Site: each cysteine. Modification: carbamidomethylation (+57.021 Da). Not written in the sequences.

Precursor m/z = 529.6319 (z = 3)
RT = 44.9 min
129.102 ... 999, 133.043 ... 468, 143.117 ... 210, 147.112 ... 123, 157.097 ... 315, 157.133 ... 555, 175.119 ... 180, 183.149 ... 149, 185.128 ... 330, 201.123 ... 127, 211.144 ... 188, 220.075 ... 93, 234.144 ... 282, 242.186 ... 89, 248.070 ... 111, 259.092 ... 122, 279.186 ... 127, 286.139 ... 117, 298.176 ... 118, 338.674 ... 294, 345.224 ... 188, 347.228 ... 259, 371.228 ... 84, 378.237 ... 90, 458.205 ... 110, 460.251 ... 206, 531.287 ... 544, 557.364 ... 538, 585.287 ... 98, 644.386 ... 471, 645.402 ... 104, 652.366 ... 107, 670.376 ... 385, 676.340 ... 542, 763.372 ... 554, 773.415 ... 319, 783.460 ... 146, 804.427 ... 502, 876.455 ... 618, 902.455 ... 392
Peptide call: LKELEGICSPIISK
Confidence in the match: 99%
Modifications: only the fixed ones | Explained intensity: 39% | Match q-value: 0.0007 | Neutral mass: 1585.874 Da | Order taken from the database: L1-K2, L4-G6, C8-S9, P10-I11
Ion assignments:
129.102 y1-H2O+
133.043 immonium C(cam)
147.112 y1+
234.144 y2+
242.186 b2+
279.186 y5++
298.176 b5-H2O++
347.228 y3+
371.228 b3+
458.205 internal-ICSP
557.364 y5+
652.366 b6-H2O+
670.376 b6+
783.460 b7+
804.427 y7+

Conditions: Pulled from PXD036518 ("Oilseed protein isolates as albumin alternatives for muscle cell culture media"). Sample conditions: organism: Brassica napus; material: rapeseed protein isolate; extract: alkaline extraction, acid precipitation, soluble at pH 7.2, ultrafiltration 3 kDa. The digesting enzyme was trypsin. Run on Orbitrap Exploris 480, fragmented with HCD.